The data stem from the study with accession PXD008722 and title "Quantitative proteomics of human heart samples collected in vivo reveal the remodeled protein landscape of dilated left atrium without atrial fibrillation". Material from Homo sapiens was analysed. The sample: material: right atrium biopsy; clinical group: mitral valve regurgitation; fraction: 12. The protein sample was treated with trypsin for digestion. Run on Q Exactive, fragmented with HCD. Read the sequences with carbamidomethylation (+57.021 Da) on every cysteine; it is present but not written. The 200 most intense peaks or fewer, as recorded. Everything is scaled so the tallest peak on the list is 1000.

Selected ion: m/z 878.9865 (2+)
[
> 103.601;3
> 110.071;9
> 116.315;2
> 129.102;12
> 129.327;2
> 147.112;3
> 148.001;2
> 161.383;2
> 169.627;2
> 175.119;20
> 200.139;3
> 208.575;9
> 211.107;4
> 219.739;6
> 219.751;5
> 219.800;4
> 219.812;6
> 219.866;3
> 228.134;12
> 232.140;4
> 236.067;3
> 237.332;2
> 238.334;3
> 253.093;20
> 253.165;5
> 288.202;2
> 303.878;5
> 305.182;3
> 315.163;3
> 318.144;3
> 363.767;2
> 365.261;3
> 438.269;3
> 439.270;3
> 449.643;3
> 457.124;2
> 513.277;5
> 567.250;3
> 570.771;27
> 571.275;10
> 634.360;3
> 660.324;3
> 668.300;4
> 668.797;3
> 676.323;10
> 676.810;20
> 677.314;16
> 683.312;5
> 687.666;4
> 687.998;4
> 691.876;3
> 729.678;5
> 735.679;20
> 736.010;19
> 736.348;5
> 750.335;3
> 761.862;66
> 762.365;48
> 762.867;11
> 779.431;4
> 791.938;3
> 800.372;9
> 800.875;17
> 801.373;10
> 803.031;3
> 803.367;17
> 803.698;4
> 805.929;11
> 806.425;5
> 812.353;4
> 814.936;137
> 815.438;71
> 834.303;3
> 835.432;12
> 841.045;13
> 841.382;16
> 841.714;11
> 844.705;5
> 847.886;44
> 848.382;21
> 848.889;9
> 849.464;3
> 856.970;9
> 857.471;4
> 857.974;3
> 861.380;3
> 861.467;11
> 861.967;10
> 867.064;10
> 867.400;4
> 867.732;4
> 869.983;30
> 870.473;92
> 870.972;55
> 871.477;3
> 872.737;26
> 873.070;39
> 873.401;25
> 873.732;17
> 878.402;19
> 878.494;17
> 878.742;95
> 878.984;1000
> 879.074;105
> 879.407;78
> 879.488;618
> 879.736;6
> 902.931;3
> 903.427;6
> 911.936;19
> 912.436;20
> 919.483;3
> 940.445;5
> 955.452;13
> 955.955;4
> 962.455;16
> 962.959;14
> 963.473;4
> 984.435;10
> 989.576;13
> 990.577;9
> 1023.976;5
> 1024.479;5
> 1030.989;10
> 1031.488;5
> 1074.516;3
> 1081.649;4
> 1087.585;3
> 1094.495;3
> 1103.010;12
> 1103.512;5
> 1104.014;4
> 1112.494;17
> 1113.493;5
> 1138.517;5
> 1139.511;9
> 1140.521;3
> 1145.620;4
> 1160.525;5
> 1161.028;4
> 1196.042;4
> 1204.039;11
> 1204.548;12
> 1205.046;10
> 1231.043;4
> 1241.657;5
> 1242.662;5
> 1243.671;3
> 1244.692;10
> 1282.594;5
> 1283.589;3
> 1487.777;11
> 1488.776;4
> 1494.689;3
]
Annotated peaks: y1-H2O = 129.102; y1 = 147.112; y2-H2O = 200.139; b2-NH3 = 253.165; y3 = 305.182; b4 = 513.277; b11 2+ = 634.360; y7 = 676.323; b15 2+ = 805.929; b15 2+ isotope = 806.425; p-H2O 2+ = 869.983; p-NH3 2+ = 870.473; p-NH3 2+ isotope = 870.972; p-NH3 2+ 2nd isotope = 871.477; p 2+ = 878.984; p 2+ isotope = 879.488; b9 = 1081.649; y11 = 1145.620; y12 = 1244.692; y14 = 1487.777; y14 isotope = 1488.776
Suggested sequence: LRNEVTVLRGENASAK (prob. 90%)
Mods: none | Chemical formula: C73H129N25O25 | Backbone bonds with an ion: 7 of 15 | Organism: Homo sapiens | Measured neutral mass: 1755.958 Da | Stretches of unproven order: L1-R2, N3-E4, T6-R9, G10-E11, N12-A13, S14-A15